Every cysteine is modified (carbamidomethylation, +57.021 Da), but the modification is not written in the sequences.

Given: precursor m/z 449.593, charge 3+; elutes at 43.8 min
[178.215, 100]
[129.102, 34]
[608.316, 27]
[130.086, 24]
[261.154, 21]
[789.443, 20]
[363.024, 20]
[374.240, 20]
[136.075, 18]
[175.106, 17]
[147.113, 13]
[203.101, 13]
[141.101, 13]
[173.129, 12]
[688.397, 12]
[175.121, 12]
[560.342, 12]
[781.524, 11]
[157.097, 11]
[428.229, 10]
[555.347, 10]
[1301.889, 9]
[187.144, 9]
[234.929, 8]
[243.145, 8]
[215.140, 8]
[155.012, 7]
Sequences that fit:
1. TTIK(+114.04)TGASVLNK | 99%
Modifications: a diglycine remnant of ubiquitin on K4
Share of listed intensity explained: 41%
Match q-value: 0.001
Taxon: Homo sapiens
Neutral mass: 1345.757 Da
Fragment matches: 129.102 (y1-18), 130.086 (y1-17), 261.154 (y2), 789.443 (y8), 374.240 (y3), 175.106 (a2), 147.113 (y1), 203.101 (b2), 688.397 (y7), 560.342 (y5), 243.145 (y2-18)

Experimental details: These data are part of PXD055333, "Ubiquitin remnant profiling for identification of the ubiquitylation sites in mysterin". The sample under study is from Homo sapiens. HEK293T lysates trypsin-digested; K-ε-GG ubiquitin remnant peptides enriched (PTMScan kit); EASY-nLC 1200 C18 120-min gradient; Orbitrap Fusion Lumos DDA, HCD 30%. The sample: strain: HEK293T; material: cells; genotype: mysterin RING finger and RZ finger mutant (H4014N/H4509A) overexpression; extract: K-ε-GG ubiquitin remnant peptide enrichment. The enzyme used for digestion was trypsin. Fragmentation was carried out by HCD, with Orbitrap Fusion Lumos as the instrument.